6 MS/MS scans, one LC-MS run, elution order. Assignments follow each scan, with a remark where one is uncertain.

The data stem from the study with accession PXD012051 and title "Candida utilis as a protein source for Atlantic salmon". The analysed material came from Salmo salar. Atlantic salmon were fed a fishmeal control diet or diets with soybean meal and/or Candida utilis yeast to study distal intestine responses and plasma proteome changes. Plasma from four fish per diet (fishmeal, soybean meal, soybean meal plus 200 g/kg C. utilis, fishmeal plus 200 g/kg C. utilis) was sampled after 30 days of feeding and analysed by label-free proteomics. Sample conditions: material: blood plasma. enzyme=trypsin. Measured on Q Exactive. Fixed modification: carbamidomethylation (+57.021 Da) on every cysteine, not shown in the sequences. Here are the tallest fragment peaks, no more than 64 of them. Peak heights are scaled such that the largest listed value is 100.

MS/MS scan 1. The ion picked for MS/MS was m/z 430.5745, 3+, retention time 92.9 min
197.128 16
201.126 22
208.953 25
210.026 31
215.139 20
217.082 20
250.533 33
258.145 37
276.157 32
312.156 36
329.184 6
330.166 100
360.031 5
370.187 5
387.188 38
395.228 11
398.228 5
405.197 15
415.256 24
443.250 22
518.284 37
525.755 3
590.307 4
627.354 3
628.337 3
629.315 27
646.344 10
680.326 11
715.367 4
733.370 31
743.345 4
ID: ITDLLSQLEEK at M+1
How sure: very high
Fragment matches: 197.128 b2-H2O+, 201.126 int(LS), 215.139 b2+, 217.082 int(TD), 258.145 y2-H2O+, 276.157 y2+, 312.156 b3-H2O+, 329.184 int(LSQ), 330.166 b3+, 387.188 y3-H2O+, 405.197 y3+, 415.256 a4+, 443.250 b4+, 518.284 y4+, 628.337 y5-H2O+, 629.315 y5-NH3+, 646.344 y5+, 715.367 y6-H2O+, 733.370 y6+

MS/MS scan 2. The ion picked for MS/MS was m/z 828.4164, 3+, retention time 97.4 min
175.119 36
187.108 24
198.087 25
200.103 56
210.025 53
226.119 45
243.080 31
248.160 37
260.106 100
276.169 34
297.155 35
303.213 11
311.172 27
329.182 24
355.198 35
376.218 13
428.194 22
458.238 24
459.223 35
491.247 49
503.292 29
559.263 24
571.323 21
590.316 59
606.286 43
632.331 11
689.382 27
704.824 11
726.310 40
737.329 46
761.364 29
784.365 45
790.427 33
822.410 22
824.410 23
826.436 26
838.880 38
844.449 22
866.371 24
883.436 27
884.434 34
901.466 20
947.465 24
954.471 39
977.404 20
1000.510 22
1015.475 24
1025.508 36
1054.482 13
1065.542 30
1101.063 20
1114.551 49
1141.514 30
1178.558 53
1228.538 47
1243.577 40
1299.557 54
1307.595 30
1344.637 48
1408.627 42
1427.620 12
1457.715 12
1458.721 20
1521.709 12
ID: QSIFISVSVLTEGGGEM[+15.9949]VEAEKR at M+1
How sure: high
Fragment matches: 175.119 y1+, 198.087 b2-H2O+, 303.213 y2+, 311.172 b3-H2O+, 329.182 b3+, 458.238 b4-H2O+, 459.223 b4-NH3+, 503.292 y4+, 571.323 b5-H2O+, 632.331 y5+, 704.824 y13++, 761.364 y14++, 822.410 p-NH3+++, 844.449 b8-H2O+, 947.465 y18++, 1000.510 y9-CH4SO+, 1114.551 y11-CH4SO+, 1178.558 y11+, 1307.595 y12+, 1344.637 y13-CH4SO+, 1408.627 y13+, 1457.715 y14-CH4SO+, 1458.721 b15-NH3+, 1521.709 y14+

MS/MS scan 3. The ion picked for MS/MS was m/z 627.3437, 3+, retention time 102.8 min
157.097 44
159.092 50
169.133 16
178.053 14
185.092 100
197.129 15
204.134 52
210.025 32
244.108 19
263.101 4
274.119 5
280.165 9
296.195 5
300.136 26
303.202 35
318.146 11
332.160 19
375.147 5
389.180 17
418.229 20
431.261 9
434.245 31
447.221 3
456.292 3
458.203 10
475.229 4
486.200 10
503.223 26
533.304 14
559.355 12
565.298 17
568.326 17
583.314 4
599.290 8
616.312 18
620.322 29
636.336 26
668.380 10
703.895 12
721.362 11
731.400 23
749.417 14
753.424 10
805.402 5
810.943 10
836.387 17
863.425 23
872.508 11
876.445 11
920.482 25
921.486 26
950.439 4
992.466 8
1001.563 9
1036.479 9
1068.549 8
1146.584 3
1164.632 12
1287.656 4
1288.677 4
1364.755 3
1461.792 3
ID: MSVVPSLYEEAIKNIGK at M+2
How sure: very high
Fragment matches: 204.134 y2+, 300.136 b3-H2O+, 318.146 b3+, 431.261 y4+, 559.355 y5+, 731.400 y13++, 1001.563 y9+, 1164.632 y10+, 1461.792 y13+

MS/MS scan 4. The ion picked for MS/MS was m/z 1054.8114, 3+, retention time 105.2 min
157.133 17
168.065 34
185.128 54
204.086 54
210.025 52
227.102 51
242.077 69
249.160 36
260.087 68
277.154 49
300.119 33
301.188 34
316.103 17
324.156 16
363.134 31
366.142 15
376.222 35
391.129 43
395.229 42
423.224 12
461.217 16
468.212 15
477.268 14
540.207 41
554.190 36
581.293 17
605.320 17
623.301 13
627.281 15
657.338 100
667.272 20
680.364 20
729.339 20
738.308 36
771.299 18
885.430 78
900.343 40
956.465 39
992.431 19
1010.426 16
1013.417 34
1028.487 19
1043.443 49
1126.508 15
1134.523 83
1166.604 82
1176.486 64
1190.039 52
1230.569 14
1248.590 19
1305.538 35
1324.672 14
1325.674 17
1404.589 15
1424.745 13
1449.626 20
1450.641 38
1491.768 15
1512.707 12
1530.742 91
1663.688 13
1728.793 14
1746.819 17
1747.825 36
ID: DSGMYLVQPDSFYQPYKVYCDQTTQK at M+1
How sure: moderate
Alternatives: DSGMYLVQ[+0.9840]PDSFYQPYKVYCDQTTQK, very low
A deamidated peptide is hard to tell from a heavier isotope of the unmodified one.
Fragment matches (top candidate): 242.077 b3-H2O+, 260.087 b3+, 300.119 int(PDS), 363.134 a4+, 376.222 y3+, 391.129 b4+, 477.268 y4+, 554.190 b5+, 605.320 y5+, 667.272 b6+, 738.308 int(PDSFYQ), 1028.487 y16++, 1043.443 y8+, 1134.523 y18++, 1176.486 b11-NH3+, 1190.039 y19-NH3++, 1512.707 y12-H2O+, 1530.742 y12+

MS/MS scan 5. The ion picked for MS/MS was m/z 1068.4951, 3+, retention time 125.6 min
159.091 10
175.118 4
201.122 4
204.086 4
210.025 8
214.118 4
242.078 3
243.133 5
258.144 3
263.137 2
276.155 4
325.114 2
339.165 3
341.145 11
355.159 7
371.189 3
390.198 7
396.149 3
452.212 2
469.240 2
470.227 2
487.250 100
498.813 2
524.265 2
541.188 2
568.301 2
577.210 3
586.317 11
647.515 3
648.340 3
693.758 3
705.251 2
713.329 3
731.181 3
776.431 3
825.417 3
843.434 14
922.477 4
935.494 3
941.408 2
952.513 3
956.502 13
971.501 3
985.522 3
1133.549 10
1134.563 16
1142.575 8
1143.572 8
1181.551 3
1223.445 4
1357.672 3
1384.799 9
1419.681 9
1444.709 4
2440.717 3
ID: DGSTTDSNGQM[+15.9949]QYLLESNTWIEQVPNEK at M+3
How sure: moderate
Alternatives: DGSTTDSN[+0.9840]GQM[+15.9949]QYLLESNTWIEQVPNEK at M+2, very low
A deamidated peptide is hard to tell from a heavier isotope of the unmodified one.
Fragment matches (top candidate): 159.091 imm W, 242.078 b3-H2O+, 243.133 int(LE), 258.144 y2-H2O+, 276.155 y2+, 341.145 int(PNE), 390.198 y3+, 469.240 y4-H2O+, 470.227 y4-NH3+, 487.250 y4+, 577.210 b6+, 586.317 y5+, 825.417 y7-H2O+, 956.502 y8+, 1142.575 y9+, 1143.572 y9+ isotope, 1357.672 y11+, 1444.709 y12+

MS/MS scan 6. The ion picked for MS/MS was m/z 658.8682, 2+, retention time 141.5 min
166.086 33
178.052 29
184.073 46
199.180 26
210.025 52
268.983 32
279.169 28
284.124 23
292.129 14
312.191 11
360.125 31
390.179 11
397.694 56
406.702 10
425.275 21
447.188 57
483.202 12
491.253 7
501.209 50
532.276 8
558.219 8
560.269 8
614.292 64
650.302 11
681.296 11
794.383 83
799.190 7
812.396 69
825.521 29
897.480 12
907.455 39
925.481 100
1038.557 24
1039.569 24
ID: IPGMSQPTILLF
How sure: high
Fragment matches: 166.086 y1+, 279.169 y2+, 312.191 int(PTI), 425.275 int(PTIL), 501.209 int(PGMSQ), 614.292 b6+, 794.383 b8-H2O+, 812.396 b8+, 897.480 a9+, 925.481 b9+, 1038.557 b10+, 1039.569 b10+ isotope